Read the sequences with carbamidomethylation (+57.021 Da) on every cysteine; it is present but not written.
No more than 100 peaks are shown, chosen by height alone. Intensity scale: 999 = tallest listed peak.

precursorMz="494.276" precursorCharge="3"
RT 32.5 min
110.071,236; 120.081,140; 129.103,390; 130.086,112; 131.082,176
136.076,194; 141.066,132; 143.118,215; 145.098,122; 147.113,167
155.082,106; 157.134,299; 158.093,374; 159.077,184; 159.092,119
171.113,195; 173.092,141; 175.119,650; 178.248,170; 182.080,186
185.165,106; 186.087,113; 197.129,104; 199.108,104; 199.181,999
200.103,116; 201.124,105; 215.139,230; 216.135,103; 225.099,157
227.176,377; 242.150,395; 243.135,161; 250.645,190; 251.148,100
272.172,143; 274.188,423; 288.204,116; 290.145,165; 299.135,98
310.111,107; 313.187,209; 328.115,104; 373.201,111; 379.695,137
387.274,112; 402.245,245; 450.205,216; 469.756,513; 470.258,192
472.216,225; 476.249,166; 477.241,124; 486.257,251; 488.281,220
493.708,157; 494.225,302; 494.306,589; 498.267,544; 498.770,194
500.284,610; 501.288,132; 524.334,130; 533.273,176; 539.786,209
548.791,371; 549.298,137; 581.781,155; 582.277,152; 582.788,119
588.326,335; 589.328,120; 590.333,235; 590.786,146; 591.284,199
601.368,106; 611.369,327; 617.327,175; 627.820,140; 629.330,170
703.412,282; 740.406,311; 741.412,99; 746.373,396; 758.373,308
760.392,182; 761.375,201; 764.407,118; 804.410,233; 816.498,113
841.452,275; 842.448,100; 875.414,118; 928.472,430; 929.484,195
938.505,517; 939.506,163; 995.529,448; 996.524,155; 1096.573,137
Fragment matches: 175.12 y1 +R | 288.20 y2 +L | 387.27 y3 +V | 524.33 y4 +H | 611.37 y5 +S | 740.41 y6 +E | 841.45 y7 +T | 938.51 y8 +P | 469.76 y8^2 | 995.53 y9 +G | 498.27 y9^2 | 1096.57 y10 +T | 548.79 y10^2 | 627.82 y12^2 +SA | 227.18 b2 +LL | 158.09 y1-17 | 539.79 y10-18^2 | 199.18 a2 | 110.07 H immonium | 470.26 y8^2 isotope | 498.77 y9^2 isotope | 741.41 y6 isotope | 842.45 y7 isotope | 939.51 y8 isotope | 996.52 y9 isotope
Peptide candidates: {"LLSATGPTESHVLR": "99%"}
Mods: none
Precursor neutral mass: 1479.806 Da

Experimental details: Origin (species): Moorella thermoacetica ATCC 39073. Recorded for this sample: strain: ATCC 39073. The sample was digested using trypsin. Spectra were acquired by HCD fragmentation; the instrument was Orbitrap Fusion Lumos.